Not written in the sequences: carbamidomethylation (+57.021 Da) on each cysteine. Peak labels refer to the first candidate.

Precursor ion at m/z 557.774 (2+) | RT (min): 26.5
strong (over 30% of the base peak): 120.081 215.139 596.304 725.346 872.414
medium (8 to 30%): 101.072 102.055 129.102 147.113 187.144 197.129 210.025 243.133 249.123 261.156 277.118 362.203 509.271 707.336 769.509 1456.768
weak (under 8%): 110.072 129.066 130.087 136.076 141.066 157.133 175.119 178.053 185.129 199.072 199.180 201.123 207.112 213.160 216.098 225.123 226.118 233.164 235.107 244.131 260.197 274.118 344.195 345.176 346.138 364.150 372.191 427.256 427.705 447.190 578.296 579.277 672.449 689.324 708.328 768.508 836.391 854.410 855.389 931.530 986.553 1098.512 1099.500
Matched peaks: [(147.113, "y_1+"), (261.156, "y_2+"), (362.203, "y_3+"), (509.271, "y_4+"), (596.304, "y_5+"), (725.346, "y_6+"), (872.414, "y_7+"), (243.133, "b_2+"), (129.102, "y_1-H2O+"), (130.087, "y_1-NH3+"), (244.131, "y_2-NH3+"), (344.195, "y_3-H2O+"), (345.176, "y_3-NH3+"), (578.296, "y_5-H2O+"), (579.277, "y_5-NH3+"), (707.336, "y_6-H2O+"), (855.389, "y_7-NH3+"), (427.705, "y_7-H2O++"), (225.123, "b_2-H2O+"), (372.191, "b_3-H2O+"), (102.055, "a_1+"), (215.139, "a_2+"), (207.112, "internal SF-CO"), (216.098, "internal TN"), (235.107, "internal SF"), (249.123, "internal FT"), (277.118, "internal FE"), (346.138, "internal FES-H2O"), (364.150, "internal FES"), (120.081, "imm. F")]
Hits:
* ELFESFTNK [0.99]
PTMs: none; Calculated monoisotopic mass: 1113.5342 Da; Backbone bonds with an ion: 7 of 8; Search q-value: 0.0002; Residues whose order the peaks leave open: E1-L2

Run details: The specimen is from Acanthamoeba castellanii str. Neff. Cysts bead-beaten, cyst walls purified on Percoll gradient and membrane filtration, reduced, alkylated, trypsin or chymotrypsin digestion; C18 nanoUPLC, 2-40% ACN gradient 40 or 90 min, Q Exactive or Q Exactive HF, data-dependent. Experimental condition: strain: Neff; material: purified mature cyst walls. The peptides come from proteins digested with trypsin.